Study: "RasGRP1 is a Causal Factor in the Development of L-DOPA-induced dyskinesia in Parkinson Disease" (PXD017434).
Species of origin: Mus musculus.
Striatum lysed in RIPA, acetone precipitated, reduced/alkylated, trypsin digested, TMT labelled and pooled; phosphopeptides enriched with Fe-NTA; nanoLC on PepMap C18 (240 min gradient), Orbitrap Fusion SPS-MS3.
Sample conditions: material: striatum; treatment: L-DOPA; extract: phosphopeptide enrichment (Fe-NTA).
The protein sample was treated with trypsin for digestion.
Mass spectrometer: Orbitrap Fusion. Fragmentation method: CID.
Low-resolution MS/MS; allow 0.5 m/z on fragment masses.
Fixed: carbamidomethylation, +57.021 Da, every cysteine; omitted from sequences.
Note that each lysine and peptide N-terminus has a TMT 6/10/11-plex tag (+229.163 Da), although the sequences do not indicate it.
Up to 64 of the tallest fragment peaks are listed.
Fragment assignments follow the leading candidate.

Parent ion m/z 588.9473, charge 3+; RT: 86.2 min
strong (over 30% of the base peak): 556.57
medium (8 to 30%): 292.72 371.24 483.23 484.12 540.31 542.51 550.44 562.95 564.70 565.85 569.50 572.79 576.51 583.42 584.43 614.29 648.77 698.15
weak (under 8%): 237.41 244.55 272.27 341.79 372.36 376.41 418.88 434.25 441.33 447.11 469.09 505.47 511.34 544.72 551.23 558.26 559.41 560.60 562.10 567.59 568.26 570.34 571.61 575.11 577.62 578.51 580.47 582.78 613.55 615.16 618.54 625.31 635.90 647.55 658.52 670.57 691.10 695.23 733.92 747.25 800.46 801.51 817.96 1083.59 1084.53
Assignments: 272.27 [y2] | 292.72 [b3-H3PO4(2+)] | 371.24 [y3] | 434.25 [b6-H3PO4(2+)] | 483.23 [b6(2+)] | 540.31 [y5-NH3] | 542.51 [y10(2+)] | 556.57 [p-H3PO4(3+)] | 576.51 [b7(2+)] | 584.43 [b3-H3PO4] | 614.29 [y6] | 648.77 [b10-H3PO4(2+)] | 698.15 [b10(2+) or b11-H3PO4(2+)] | 800.46 [y7] | 1083.59 [y10]
Best match: RES[Phospho]PGEWGADVPR - 99%
Modified residues: phosphorylation on S3 | Formula: C70[13C]4H115N21[15N]O26P | Monoisotopic mass: 1763.8195 Da | Precursor error: +0.3 ppm | Explained intensity: 49% | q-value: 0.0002 | Precursor neutral mass: 1763.820 Da | Order not fixed by the main ion series: R1-S3, P4-E6, G8-D10, P12-R13